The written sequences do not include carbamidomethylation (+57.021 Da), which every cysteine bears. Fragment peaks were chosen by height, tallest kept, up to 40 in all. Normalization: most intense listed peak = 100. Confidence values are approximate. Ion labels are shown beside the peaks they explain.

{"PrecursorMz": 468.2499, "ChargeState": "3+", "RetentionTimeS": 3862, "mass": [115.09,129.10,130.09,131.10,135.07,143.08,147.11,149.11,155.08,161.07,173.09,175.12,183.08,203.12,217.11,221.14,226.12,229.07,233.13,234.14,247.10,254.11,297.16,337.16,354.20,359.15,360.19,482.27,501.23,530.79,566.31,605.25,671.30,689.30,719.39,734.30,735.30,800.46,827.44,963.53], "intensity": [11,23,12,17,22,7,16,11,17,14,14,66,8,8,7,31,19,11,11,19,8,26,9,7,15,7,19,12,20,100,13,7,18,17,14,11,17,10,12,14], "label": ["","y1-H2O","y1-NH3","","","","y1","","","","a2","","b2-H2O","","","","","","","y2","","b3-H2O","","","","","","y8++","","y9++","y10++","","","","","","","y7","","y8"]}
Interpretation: EAAAPYERPALSK - very high
PTMs: none; Calculated mass: 1401.7252 Da; Error: +1.9 ppm; Explained intensity: 38%; Bonds covered: 6 of 12

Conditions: Source organism: Physcomitrium patens. Sample conditions: material: protonema; treatment: high light; time: 1 h; mixed genotypes: wild type background (plastid roGFP2 sensor line) and gr1 knockout. Digestion of the proteins employed trypsin. Fragment spectra were generated by HCD and measured on Q Exactive.